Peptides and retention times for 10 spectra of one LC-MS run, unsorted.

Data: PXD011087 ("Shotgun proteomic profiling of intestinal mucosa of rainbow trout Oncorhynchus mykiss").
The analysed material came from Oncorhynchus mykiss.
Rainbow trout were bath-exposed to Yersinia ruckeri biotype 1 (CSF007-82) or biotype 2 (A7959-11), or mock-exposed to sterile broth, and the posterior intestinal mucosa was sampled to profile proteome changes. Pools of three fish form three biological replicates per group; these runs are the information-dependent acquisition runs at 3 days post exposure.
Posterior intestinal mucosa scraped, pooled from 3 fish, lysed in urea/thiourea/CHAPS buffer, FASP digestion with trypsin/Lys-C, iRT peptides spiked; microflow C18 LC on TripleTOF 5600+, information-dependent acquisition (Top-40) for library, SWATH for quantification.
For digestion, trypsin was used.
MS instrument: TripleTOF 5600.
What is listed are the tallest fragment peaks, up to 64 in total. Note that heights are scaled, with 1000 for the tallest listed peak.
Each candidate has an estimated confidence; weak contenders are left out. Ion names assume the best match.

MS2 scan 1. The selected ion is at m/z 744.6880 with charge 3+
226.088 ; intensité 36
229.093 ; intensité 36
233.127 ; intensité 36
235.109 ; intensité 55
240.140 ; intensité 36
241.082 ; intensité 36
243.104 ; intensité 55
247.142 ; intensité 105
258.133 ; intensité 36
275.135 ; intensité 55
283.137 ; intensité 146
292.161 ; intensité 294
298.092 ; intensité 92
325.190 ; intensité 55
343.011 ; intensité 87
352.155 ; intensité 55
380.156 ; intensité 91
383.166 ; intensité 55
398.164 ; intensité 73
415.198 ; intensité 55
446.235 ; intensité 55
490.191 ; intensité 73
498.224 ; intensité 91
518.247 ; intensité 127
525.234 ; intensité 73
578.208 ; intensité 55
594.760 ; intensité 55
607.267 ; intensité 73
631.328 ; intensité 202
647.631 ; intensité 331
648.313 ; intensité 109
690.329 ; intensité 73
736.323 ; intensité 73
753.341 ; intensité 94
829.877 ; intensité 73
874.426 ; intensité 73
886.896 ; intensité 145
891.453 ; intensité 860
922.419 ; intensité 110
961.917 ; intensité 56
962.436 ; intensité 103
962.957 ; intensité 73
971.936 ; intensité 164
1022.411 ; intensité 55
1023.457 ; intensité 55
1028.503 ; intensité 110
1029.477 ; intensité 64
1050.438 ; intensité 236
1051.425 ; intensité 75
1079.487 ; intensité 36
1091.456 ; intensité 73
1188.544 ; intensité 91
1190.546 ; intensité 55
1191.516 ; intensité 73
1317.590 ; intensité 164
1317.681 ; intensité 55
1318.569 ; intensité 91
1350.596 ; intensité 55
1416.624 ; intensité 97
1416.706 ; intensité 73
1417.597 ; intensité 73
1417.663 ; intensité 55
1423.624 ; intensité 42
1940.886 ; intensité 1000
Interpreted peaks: [(518.247, "y_4"), (631.328, "y_5"), (891.453, "y_7"), (446.235, "y_7 2+"), (1028.503, "y_8"), (1188.544, "y_9"), (1317.590, "y_10"), (1416.624, "y_11"), (829.877, "y_13 2+"), (886.896, "y_14 2+"), (922.419, "y_15 2+"), (1940.886, "y_16"), (647.631, "y_16 3+"), (690.329, "y_17 3+"), (292.161, "b_2"), (874.426, "y_7-NH3"), (962.436, "y_16-NH3 2+"), (275.135, "b_2-NH3"), (229.093, "NN internal"), (283.137, "PAN internal")]
Proposed peptide: YKPANNQVEC(cam)HPYLNQEK - firm
RT (min): 29.9

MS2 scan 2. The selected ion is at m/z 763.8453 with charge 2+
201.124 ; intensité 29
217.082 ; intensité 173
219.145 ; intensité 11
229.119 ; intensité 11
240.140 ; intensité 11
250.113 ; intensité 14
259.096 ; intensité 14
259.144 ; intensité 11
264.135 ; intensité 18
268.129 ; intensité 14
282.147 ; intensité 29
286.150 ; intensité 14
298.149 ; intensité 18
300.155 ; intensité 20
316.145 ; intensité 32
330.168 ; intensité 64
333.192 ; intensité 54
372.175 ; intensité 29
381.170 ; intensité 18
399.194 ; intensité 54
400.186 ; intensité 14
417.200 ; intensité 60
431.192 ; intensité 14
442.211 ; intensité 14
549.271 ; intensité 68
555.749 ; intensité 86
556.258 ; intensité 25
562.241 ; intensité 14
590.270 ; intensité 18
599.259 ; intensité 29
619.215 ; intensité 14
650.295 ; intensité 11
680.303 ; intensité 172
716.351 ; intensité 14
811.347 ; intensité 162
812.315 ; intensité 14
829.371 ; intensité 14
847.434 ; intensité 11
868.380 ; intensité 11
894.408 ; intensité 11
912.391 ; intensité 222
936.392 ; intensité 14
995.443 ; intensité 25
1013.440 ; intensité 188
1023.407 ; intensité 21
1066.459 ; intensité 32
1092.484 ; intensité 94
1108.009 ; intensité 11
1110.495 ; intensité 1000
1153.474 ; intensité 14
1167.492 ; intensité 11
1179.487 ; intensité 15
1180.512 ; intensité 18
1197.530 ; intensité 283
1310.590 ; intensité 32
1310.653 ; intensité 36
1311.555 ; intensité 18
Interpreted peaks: [(333.192, "y_3"), (549.271, "y_5"), (680.303, "y_6"), (811.347, "y_7"), (912.391, "y_8"), (1013.440, "y_9"), (1110.495, "y_10"), (555.749, "y_10 2+"), (1197.530, "y_11"), (599.259, "y_11 2+"), (1310.590, "y_12"), (217.082, "b_2"), (330.168, "b_3"), (417.200, "b_4"), (716.351, "b_7"), (259.144, "y_2-NH3"), (995.443, "y_9-H2O"), (1092.484, "y_10-H2O"), (1180.512, "y_11-NH3"), (590.270, "y_11-H2O 2+"), (399.194, "b_4-H2O"), (829.371, "b_8-H2O"), (201.124, "LS internal"), (229.119, "DL internal"), (282.147, "PTT-H2O internal"), (300.155, "PTT internal"), (562.241, "PTTMM internal")]
Proposed peptide: TDLSPTTMMSEGTR - firm
RT (min): 48.3

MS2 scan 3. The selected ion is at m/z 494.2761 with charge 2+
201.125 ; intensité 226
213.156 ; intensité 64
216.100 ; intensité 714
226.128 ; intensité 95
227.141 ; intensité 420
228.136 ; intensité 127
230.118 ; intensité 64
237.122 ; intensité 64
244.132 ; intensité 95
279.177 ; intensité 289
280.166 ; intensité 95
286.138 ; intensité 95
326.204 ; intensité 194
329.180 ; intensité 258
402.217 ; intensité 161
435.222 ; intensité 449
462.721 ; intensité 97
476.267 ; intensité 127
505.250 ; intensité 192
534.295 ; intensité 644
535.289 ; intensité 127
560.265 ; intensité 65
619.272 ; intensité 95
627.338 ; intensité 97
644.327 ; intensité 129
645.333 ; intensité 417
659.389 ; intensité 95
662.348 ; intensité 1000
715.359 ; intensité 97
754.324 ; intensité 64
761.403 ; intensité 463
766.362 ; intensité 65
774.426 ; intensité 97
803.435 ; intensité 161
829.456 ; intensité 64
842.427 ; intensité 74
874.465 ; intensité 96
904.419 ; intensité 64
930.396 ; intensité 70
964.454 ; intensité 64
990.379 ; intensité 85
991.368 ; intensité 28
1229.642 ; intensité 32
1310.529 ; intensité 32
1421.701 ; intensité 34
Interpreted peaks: [(435.222, "y_4"), (534.295, "y_5"), (662.348, "y_6"), (761.403, "y_7"), (227.141, "b_2"), (326.204, "b_3"), (244.132, "y_2-NH3"), (644.327, "y_6-H2O"), (645.333, "y_6-NH3"), (228.136, "VQ internal")]
Proposed peptide: (ac)-ALVQVSSNK - firm
RT (min): 40.4

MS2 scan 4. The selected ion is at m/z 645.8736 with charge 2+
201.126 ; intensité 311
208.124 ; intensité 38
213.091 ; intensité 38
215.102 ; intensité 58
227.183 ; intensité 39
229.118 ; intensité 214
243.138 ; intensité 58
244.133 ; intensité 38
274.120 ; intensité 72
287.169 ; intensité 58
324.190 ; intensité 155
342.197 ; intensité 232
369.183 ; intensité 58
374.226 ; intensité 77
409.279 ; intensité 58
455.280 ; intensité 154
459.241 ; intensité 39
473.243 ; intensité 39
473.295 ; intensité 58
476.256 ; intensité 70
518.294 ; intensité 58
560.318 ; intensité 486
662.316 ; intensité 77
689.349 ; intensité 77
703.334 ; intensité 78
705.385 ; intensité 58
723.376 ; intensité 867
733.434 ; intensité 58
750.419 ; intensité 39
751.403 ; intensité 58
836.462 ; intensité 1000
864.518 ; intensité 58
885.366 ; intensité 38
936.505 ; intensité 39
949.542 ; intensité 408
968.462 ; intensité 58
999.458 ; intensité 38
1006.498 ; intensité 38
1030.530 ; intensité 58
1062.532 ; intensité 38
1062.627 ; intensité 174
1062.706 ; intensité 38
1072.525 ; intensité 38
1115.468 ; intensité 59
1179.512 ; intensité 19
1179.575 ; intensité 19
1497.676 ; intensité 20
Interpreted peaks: [(560.318, "y_5"), (723.376, "y_6"), (836.462, "y_7"), (949.542, "y_8"), (1062.627, "y_9"), (229.118, "b_2"), (342.197, "b_3"), (455.280, "b_4"), (324.190, "b_3-H2O")]
Proposed peptide: EVLLLYSVQAR - firm
RT (min): 63.6

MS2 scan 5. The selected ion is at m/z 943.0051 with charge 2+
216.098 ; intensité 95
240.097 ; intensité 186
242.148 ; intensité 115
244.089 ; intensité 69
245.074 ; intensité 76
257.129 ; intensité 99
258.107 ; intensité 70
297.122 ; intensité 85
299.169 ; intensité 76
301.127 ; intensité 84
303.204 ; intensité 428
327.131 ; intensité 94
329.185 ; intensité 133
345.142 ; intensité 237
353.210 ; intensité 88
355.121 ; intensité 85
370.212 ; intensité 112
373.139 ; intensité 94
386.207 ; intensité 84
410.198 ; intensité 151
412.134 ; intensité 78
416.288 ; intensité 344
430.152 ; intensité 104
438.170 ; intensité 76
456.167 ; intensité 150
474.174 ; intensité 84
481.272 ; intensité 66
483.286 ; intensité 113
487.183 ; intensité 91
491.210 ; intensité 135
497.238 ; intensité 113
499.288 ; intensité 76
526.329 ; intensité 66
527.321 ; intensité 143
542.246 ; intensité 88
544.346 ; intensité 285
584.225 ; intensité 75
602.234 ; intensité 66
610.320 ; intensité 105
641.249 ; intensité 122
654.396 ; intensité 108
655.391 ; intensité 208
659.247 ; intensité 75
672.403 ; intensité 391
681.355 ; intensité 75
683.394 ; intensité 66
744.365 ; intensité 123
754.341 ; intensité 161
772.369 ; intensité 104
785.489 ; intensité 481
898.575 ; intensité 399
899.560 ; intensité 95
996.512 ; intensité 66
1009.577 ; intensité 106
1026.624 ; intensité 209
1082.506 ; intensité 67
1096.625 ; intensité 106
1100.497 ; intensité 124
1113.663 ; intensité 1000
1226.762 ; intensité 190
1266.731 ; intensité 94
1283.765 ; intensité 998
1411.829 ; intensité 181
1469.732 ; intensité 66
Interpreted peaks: [(303.204, "y_3"), (416.288, "y_4"), (544.346, "y_5"), (672.403, "y_6"), (785.489, "y_7"), (898.575, "y_8"), (1026.624, "y_9"), (1113.663, "y_10"), (1226.762, "y_11"), (1283.765, "y_12"), (1411.829, "y_13"), (345.142, "b_4"), (474.174, "b_5"), (602.234, "b_6"), (1469.732, "b_14"), (527.321, "y_5-NH3"), (1096.625, "y_10-NH3"), (1266.731, "y_12-NH3"), (327.131, "b_4-H2O"), (456.167, "b_5-H2O"), (584.225, "b_6-H2O"), (641.249, "b_7-H2O"), (754.341, "b_8-H2O"), (1082.506, "b_11-H2O"), (216.098, "SQ internal"), (240.097, "EQ-H2O internal"), (258.107, "EQ internal"), (370.212, "LQQ internal"), (373.139, "DEQ internal"), (386.207, "QGLS internal")]
Proposed peptide: TAGDEQGLSQLLQQIGVK - firm
RT (min): 73.9

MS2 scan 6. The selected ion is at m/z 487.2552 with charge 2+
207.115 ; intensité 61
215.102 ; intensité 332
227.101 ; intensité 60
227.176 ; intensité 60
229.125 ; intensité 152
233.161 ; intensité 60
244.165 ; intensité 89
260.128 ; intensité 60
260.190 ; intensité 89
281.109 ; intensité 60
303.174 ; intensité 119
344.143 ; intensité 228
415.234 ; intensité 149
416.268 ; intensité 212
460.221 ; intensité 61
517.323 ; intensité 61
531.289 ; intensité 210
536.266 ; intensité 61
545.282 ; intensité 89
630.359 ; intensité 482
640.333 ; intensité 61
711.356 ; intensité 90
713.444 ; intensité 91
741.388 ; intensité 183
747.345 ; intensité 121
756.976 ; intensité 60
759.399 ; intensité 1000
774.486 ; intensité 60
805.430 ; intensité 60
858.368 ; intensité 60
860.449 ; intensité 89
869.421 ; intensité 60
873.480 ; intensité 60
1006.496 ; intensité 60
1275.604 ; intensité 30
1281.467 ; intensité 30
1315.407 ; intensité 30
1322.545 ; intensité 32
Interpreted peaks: [(303.174, "y_2"), (416.268, "y_3"), (531.289, "y_4"), (630.359, "y_5"), (759.399, "y_6"), (215.102, "b_2"), (344.143, "b_3"), (741.388, "y_6-H2O")]
Proposed peptide: DVEVDIQR - good
RT (min): 34.3

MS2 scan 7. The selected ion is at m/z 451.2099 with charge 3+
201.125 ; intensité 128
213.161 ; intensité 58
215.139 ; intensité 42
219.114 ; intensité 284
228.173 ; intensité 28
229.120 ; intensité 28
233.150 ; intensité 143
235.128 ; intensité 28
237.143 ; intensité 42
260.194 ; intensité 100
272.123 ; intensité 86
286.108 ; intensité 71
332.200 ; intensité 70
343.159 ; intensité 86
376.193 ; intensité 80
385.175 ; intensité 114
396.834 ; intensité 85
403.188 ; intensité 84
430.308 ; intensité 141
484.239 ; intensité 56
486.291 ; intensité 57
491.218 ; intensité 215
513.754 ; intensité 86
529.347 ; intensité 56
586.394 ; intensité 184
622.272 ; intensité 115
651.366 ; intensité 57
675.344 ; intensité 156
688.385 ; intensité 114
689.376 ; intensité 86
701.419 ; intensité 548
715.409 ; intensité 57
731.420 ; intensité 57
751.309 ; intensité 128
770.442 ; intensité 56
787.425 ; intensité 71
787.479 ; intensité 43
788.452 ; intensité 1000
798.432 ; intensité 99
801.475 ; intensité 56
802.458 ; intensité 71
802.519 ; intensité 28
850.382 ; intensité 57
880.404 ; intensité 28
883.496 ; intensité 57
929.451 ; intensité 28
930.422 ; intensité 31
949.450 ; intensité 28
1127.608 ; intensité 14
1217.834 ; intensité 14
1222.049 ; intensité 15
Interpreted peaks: [(376.193, "y_3"), (491.218, "y_4"), (622.272, "y_5"), (751.309, "y_6"), (850.382, "y_7"), (949.450, "y_8"), (403.188, "b_4"), (286.108, "b_3-H2O"), (385.175, "b_4-H2O"), (484.239, "b_5-H2O")]
Proposed peptide: DTSVVVEMDNSR - firm
RT (min): 39.4

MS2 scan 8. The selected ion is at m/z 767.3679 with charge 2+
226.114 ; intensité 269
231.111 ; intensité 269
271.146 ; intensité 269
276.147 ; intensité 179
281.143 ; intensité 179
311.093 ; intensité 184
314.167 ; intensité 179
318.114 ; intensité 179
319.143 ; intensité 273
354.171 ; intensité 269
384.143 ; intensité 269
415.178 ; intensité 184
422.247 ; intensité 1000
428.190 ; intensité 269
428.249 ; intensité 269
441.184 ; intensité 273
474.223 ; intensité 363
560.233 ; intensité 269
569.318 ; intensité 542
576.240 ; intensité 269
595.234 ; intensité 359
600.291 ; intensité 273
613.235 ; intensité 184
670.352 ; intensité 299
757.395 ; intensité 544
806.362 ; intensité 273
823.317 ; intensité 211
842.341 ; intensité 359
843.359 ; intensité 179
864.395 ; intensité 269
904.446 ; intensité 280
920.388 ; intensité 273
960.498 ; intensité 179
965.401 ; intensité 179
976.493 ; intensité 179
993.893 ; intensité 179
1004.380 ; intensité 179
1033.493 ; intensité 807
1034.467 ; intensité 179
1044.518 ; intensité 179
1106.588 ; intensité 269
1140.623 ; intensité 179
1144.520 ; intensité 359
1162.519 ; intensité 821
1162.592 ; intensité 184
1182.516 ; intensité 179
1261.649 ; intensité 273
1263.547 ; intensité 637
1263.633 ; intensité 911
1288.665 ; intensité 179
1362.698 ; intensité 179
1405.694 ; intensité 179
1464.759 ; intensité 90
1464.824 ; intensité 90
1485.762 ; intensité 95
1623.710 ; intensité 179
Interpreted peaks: [(422.247, "y_3"), (569.318, "y_4"), (670.352, "y_5"), (757.395, "y_6"), (904.446, "y_7"), (1033.493, "y_8"), (1162.519, "y_9"), (965.401, "b_9"), (1144.520, "y_9-H2O"), (354.171, "b_4-H2O"), (613.235, "b_6-NH3")]
Proposed peptide: GNVTEEFSTFFQK - firm
RT (min): 71.0

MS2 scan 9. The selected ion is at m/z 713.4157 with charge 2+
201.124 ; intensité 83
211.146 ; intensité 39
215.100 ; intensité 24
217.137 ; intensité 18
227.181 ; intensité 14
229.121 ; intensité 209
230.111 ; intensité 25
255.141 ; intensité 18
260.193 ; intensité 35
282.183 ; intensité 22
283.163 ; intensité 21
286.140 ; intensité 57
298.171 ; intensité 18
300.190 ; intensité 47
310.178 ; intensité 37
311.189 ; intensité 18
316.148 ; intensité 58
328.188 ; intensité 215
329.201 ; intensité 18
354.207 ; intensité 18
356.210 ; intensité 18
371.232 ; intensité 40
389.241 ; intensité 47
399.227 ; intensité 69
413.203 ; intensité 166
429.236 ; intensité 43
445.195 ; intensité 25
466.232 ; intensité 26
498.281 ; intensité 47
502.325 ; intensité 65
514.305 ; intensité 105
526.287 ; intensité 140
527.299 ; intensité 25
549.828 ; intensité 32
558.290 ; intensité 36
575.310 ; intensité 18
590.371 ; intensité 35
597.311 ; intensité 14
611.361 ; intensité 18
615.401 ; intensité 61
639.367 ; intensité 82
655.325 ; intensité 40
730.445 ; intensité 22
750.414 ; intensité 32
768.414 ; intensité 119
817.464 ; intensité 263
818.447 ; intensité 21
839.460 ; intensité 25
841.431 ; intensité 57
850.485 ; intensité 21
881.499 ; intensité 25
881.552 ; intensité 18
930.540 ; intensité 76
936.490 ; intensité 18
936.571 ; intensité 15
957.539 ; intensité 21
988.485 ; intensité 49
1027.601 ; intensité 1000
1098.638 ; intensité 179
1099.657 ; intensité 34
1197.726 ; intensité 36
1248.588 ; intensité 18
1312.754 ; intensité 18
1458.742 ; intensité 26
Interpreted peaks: [(260.193, "y_2"), (389.241, "y_3"), (502.325, "y_4"), (615.401, "y_5"), (730.445, "y_6"), (817.464, "y_7"), (930.540, "y_8"), (1027.601, "y_9"), (514.305, "y_9 2+"), (1098.638, "y_10"), (549.828, "y_10 2+"), (1197.726, "y_11"), (1312.754, "y_12"), (229.121, "b_2"), (328.188, "b_3"), (399.227, "b_4"), (371.232, "y_3-H2O"), (310.178, "b_3-H2O"), (201.124, "a_2"), (300.190, "a_3"), (211.146, "PI internal"), (282.183, "API internal"), (286.140, "DVA internal"), (413.203, "PISD internal"), (429.236, "ISDI internal"), (526.287, "PISDI internal")]
Proposed peptide: LDVAPISDIIEIK - firm
RT (min): 73.0

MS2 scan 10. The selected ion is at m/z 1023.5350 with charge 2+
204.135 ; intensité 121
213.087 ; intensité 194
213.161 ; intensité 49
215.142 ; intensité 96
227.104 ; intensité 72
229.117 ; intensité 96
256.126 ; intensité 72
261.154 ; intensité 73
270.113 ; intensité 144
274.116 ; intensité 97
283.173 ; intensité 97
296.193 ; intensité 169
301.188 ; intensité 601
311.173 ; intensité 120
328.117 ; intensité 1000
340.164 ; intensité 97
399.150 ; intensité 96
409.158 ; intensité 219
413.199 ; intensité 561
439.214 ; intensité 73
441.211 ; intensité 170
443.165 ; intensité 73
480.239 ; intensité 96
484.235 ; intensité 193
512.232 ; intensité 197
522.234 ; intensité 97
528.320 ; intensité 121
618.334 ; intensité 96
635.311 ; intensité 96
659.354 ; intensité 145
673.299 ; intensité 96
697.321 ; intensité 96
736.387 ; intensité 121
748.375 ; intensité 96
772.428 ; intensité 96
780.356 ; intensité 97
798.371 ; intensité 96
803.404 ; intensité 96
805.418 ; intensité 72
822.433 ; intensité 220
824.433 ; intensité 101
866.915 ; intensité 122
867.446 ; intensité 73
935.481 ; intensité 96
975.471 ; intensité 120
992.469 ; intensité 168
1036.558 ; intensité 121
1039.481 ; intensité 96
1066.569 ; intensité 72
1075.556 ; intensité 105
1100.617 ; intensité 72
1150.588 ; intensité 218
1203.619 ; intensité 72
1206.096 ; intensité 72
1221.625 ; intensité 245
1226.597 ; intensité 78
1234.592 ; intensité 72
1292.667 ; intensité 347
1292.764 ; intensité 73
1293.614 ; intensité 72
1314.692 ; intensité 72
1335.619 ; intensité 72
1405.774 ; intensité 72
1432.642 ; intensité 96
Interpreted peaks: [(204.135, "y_2"), (301.188, "y_3"), (528.320, "y_5"), (659.354, "y_6"), (822.433, "y_7"), (1036.558, "y_9"), (1150.588, "y_10"), (1221.625, "y_11"), (1292.667, "y_12"), (1405.774, "y_13"), (215.142, "b_2"), (1203.619, "y_11-H2O"), (296.193, "b_3-H2O"), (736.387, "b_7-H2O"), (328.117, "PDD internal"), (409.158, "YMN internal")]
Proposed peptide: LTVPDDIAANTIYMNLPGK - firm
RT (min): 72.2